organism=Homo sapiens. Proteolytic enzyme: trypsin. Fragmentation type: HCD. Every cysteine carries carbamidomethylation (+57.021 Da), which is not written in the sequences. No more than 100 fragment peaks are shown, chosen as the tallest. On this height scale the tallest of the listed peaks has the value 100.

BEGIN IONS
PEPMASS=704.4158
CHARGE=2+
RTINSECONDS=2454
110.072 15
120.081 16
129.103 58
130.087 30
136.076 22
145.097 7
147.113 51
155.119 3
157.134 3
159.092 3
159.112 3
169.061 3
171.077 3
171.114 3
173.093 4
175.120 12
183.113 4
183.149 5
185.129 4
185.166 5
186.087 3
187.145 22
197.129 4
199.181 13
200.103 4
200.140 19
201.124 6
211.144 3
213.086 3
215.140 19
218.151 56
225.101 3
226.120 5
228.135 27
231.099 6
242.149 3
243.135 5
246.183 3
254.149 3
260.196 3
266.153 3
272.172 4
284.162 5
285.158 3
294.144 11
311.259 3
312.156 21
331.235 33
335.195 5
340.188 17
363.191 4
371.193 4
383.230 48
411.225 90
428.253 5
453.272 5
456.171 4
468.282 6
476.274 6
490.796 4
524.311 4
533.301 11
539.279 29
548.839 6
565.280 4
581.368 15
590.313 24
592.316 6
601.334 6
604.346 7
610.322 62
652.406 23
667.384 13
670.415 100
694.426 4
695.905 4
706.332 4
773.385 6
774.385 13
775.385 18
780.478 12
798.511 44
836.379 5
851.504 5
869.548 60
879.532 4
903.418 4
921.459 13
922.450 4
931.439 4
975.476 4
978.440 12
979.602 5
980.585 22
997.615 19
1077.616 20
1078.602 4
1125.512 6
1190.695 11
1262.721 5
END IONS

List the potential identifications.
(-17.03)-QSIVQAKPLEIAK
Estimated confidence: confident
Competing matches: none in contention

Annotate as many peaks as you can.
y(6) = 670.42; b(4) = 411.23; b(6) = 610.32; y(8) = 869.55; y(1)-18 = 129.10; y(2) = 218.15; y(1) = 147.11; a(4) = 383.23; y(7) = 798.51; y(3) = 331.24; y(1)-17 = 130.09; b(5) = 539.28; int VQ = 228.14; y(6)-18 = 652.41; y(9)-17 = 980.59; b(3) = 312.16; int LE-28 = 215.14; y(9) = 997.62; y(2)-18 = 200.14; int PLE = 340.19; b(3)-18 = 294.14; b(6)-18 = 592.32; int KPLE = 468.28; y(2)-17 = 201.12; y(10)(2+) = 548.84; int LE = 243.14; y(9)-18 = 979.60; a(3) = 284.16; int SIVQ = 428.25; int PLEI = 453.27; int PL-28 = 183.15; int PLEIA = 524.31; int QA = 200.10; precursor-17(2+) = 695.91; int IA = 185.13; y(9)-17(2+) = 490.80; int PL = 211.14; a(2) = 171.08; int IA-28 = 157.13

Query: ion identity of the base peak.
The peak at m/z 670.415 belongs to y(6), i.e. the last 6 residues (PLEIAK), charge 1+.

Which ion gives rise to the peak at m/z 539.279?
m/z 539.279 is identified as b(5), representing the first 5 residues (QSIVQ), charge 1+.